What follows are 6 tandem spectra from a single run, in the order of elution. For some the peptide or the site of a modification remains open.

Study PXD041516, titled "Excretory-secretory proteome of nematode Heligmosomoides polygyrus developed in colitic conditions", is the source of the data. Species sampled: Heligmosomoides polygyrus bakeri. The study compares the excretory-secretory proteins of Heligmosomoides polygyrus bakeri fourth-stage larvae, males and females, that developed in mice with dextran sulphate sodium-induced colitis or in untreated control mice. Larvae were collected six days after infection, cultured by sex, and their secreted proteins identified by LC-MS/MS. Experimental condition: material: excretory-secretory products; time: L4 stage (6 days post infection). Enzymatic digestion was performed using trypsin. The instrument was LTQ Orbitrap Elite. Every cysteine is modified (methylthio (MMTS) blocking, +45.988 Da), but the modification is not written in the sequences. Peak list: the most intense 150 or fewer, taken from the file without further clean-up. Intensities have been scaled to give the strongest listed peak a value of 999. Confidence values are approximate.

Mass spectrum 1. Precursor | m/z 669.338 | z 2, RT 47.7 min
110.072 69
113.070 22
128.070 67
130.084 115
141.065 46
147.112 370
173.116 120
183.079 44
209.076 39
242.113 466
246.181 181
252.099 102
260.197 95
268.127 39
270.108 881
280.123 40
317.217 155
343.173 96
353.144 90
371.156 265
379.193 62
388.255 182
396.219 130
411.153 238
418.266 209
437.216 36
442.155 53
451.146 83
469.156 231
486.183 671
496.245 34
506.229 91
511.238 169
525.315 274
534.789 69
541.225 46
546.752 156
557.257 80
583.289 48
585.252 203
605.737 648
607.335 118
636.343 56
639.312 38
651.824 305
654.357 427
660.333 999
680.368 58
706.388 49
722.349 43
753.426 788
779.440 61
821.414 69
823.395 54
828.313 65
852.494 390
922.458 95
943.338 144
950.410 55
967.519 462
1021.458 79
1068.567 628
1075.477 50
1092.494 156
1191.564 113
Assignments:
147.112  y1 +K
246.181  y2 +V
317.217  y3 +A
388.255  y4 +A
525.315  y5 +H
654.357  y6 +E
753.426  y7 +V
852.494  y8 +V
967.519  y9 +D
1068.567  y10 +T
534.789  y10++
270.108  b2 +[+26.0157]-EN
371.156  b3 +T
486.183  b4 +D
585.252  b5 +V
1021.458  b9
511.238  b9++
1092.494  b10 +A
546.752  b10++
1191.564  b11 +V
130.084  y1-NH3
636.343  y6-H2O
252.099  b2-H2O
353.144  b3-H2O
469.156  b4-NH3
1075.477  b10-NH3
128.070  a1
242.113  a2
557.257  a5
660.333  precursor-H2O++
437.216  int(VEHA)
110.072  H immonium
Peptide candidates:
1. [+26.0157]-ENTDVVEHAAVK: very likely
Mods: an acetaldehyde adduct on the N-terminus | Monoisotopic mass: 1336.6623 Da | Residues the ladder does not order: E1-N2

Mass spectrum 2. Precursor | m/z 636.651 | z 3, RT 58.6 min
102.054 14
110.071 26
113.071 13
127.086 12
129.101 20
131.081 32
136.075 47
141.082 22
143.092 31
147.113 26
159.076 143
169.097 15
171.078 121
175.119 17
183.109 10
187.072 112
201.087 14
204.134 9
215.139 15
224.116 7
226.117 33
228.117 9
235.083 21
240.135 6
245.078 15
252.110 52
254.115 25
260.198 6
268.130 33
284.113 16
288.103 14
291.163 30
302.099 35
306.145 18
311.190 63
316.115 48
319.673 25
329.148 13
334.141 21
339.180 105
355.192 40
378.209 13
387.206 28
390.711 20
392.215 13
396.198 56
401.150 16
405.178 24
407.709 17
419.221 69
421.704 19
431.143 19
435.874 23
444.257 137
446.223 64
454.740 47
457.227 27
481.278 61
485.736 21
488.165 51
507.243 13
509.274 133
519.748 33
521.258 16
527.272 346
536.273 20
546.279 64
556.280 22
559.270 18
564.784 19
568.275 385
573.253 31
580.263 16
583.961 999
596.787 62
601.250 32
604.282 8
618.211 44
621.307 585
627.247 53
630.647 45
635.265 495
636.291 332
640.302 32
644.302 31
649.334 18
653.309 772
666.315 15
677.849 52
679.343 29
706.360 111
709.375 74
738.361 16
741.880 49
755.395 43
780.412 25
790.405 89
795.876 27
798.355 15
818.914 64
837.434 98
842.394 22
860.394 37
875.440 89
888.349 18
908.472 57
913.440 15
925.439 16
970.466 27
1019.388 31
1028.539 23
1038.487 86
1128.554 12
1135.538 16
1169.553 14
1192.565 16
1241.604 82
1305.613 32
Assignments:
175.119  y1 +R
444.257  y4 +P[+15.9949]GV
291.163  y5++ +H
319.673  y6++ +G
709.375  y7 +A
355.192  y7++
780.412  y8 +A
390.711  y8++
837.434  y9 +G
419.221  y9++
908.472  y10 +A
454.740  y10++
536.273  y11++ +Y
564.784  y12++ +G
1241.604  y13 +P[+15.9949]
621.307  y13++
677.849  y14++ +L
706.360  y15++ +G
741.880  y16++ +A
790.405  y17++ +P
818.914  y18++ +G
546.279  y18+++
875.440  y19++ +P[+15.9949]
583.961  y19+++
159.076  b2 +GT
329.148  b4 +P[+15.9949]G
446.223  y10-NH3++
254.115  b3-H2O
649.334  b8-H2O
131.081  a2
630.647  precursor-H2O+++
268.130  int(P[+15.9949]GP)
334.141  int(P[+15.9949]GY)
405.178  int(P[+15.9949]GYA)
509.274  int(P[+15.9949]GPAGL)
110.071  H immonium
136.075  Y immonium
Peptide candidates:
1. GTP[+15.9949]GPAGLP[+15.9949]GYAGAAGHP[+15.9949]GVR: likely

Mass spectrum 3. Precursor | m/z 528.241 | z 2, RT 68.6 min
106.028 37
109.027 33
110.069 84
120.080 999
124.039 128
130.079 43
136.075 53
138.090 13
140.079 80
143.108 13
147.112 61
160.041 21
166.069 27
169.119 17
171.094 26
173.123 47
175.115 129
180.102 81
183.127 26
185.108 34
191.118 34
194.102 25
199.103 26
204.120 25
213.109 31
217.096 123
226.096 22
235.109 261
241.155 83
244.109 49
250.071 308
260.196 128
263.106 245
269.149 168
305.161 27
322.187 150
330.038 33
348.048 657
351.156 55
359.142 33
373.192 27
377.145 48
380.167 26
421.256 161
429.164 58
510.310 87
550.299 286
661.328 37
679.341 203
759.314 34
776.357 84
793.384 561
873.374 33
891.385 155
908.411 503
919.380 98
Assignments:
322.187  y2 +FR
421.256  y3 +V
550.299  y4 +E
679.341  y5 +E
793.384  y6 +N
908.411  y7 +D
263.106  b2 +FD
377.145  b3 +N
305.161  y2-NH3
661.328  y5-H2O
776.357  y6-NH3
891.385  y7-NH3
235.109  a2
120.080  F immonium
Peptide candidates:
1. FDNEEVFR: near certain
Mods: none | Monoisotopic mass: 1054.4720 Da | Residues the ladder does not order: F7-R8

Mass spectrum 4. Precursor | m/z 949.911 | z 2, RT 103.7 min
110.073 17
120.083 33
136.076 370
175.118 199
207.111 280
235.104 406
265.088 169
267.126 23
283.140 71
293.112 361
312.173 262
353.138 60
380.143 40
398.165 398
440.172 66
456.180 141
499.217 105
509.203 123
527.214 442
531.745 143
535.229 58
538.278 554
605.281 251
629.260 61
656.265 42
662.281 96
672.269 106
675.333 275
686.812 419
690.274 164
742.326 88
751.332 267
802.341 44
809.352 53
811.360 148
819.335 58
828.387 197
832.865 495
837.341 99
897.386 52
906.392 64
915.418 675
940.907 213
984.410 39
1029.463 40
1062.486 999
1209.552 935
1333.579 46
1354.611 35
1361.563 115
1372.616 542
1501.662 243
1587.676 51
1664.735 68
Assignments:
175.118  y1 +R
312.173  y2 +H
538.278  y4 +PE
675.333  y5 +H
828.387  y6 +H[+15.9949]
915.418  y7 +S
1062.486  y8 +F
531.745  y8++
1209.552  y9 +F
605.281  y9++
1372.616  y10 +Y
686.812  y10++
1501.662  y11 +E
751.332  y11++
1664.735  y12 +Y
832.865  y12++
906.392  y13++ +F
235.104  b2 +SF
398.165  b3 +Y
527.214  b4 +E
690.274  b5 +Y
837.341  b6 +F
984.410  b7 +F
1361.563  b10 +SH[+15.9949]H
811.360  y6-NH3
1354.611  y10-H2O
742.326  y11-H2O++
897.386  y13-H2O++
509.203  b4-H2O
672.269  b5-H2O
819.335  b6-H2O
207.111  a2
499.217  a4
662.281  a5
809.352  a6
940.907  precursor-H2O++
293.112  int(YE)
535.229  int(FFSH[+15.9949])
110.073  H immonium
120.083  F immonium
136.076  Y immonium
Peptide candidates:
1. SFYEYFFSH[+15.9949]HPEHR: toss-up

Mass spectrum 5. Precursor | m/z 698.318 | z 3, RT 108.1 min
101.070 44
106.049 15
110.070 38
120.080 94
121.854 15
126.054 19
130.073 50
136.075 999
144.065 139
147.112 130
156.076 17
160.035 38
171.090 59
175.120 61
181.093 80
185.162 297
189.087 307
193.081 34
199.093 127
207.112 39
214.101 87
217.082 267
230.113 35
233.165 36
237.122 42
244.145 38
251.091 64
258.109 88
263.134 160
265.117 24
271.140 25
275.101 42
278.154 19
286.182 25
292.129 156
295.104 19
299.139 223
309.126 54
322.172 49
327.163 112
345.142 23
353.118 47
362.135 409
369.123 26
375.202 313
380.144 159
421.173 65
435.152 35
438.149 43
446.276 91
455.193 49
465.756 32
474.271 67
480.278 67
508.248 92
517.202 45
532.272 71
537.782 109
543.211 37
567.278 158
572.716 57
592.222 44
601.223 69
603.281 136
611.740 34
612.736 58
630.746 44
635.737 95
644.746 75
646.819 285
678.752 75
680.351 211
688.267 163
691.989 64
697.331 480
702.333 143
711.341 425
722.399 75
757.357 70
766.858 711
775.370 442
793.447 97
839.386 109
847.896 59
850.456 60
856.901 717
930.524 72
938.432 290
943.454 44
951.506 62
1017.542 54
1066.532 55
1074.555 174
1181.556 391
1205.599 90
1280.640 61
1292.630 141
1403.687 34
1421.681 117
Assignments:
147.112  y1 +K
567.278  y5
793.447  y7 +IL
465.756  y8++ +H
1017.542  y9 +S
1074.555  y10 +G
537.782  y10++
1205.599  y11 +M
1292.630  y12 +S
646.819  y12++
1421.681  y13 +E
711.341  y13++
775.370  y14++ +Q
856.901  y15++ +Y
938.432  y16++ +Y
217.082  b2 +DT
380.144  b3 +Y
543.211  b4 +Y
702.333  y13-H2O++
766.858  y14-NH3++
847.896  y15-H2O++
362.135  b3-H2O
189.087  a2
230.113  int(QE-CO)
237.122  int(TY-CO)
258.109  int(QE)
265.117  int(TY)
292.129  int(YQ)
345.142  int(QES)
421.173  int(YQE)
455.193  int(YYQ)
101.070  Q immonium
110.070  H immonium
120.080  F immonium
136.075  Y immonium
Peptide candidates:
1. DTYYQESMGSHILSFADK via the M+1 peak: near certain
Mods: none | Monoisotopic mass: 2090.9255 Da | Residues the ladder does not order: D1-T2, S14-D17

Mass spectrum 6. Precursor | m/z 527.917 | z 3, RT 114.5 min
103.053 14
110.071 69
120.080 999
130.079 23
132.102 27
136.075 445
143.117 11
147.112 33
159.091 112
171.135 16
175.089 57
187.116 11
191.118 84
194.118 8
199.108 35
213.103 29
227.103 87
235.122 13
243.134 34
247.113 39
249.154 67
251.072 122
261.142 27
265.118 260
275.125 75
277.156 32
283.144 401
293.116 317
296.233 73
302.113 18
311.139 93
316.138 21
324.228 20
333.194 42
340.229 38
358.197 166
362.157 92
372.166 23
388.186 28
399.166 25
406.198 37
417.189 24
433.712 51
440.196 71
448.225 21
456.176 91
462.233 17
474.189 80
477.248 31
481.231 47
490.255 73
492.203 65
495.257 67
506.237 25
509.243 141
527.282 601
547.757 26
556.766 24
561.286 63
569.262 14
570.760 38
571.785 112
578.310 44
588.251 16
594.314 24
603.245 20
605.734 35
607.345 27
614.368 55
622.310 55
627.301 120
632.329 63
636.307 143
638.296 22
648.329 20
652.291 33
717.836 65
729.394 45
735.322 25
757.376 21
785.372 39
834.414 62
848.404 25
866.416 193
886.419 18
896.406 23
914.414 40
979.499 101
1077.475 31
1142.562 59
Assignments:
132.102  y1 +L
261.142  y2 +E
358.197  y3 +P
495.257  y4 +H
866.416  y7 +FSH
433.712  y7++
979.499  y8 +L
490.255  y8++
1142.562  y9 +Y
571.785  y9++
636.307  y10++ +E
717.836  y11++ +Y
311.139  b2 +FY
603.245  b4 +EY
243.134  y2-H2O
477.248  y4-H2O
848.404  y7-H2O
627.301  y10-H2O++
283.144  a2
199.108  int(PE-CO)
227.103  int(PE)
275.125  int(HH)
277.156  int(YL)
362.157  int(SHH)
372.166  int(FSH)
388.186  int(EYL-H2O)
406.198  int(EYL)
456.176  int(YEY)
569.262  int(YEYL)
110.071  H immonium
120.080  F immonium
136.075  Y immonium
Peptide candidates:
1. FYEYLFSHHPEL: near certain
Mods: none | Monoisotopic mass: 1580.7300 Da | Residues the ladder does not order: F6-H8